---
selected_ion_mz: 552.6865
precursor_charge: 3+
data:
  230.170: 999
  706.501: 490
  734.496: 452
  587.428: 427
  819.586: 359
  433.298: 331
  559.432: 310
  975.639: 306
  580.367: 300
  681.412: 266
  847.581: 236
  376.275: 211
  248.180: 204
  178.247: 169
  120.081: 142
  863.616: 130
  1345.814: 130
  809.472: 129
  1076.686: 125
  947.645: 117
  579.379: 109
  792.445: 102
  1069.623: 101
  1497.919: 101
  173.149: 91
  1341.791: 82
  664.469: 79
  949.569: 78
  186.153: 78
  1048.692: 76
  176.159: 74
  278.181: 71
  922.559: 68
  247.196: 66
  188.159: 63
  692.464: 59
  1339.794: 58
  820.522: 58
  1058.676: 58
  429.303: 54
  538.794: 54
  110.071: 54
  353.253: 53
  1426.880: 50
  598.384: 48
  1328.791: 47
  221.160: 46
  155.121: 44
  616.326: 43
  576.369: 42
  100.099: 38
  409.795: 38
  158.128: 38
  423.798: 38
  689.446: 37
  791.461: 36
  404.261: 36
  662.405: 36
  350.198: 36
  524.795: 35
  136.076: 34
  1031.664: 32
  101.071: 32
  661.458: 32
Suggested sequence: [+229.1629]-K[+229.1629]FIQTFGK[+229.1629] (prob. 99%)
Modified residues: a TMT 6/10/11-plex tag on the N-terminus, a TMT 6/10/11-plex tag on K1 and a TMT 6/10/11-plex tag on K8 | Monoisotopic mass: 1655.0379 Da | Mass error: -0.1 ppm | Protein's organism: Homo sapiens | Order taken from the database: none
Peak identities: immonium Q (101.071) | immonium F (120.081) | whole tag (230.170) | y1 (376.275) | y2 (433.298) | a1 (559.432) | y3 (580.367) | b1 (587.428) | y4 (681.412) | a2 (706.501) | b2 (734.496) | y5-18 (791.461) | y5-17 (792.445) | y5 (809.472) | a3 (819.586) | b3 (847.581) | y6 (922.559) | a4 (947.645) | b4 (975.639) | a5 (1048.692) | b5-18 (1058.676) | y7 (1069.623) | b5 (1076.686)

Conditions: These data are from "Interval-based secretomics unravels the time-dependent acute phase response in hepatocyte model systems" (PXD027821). Taxonomy: Homo sapiens. Experimental condition: material: secretome (cell culture supernatant). Digestion: trypsin. Analysis was carried out on Q Exactive.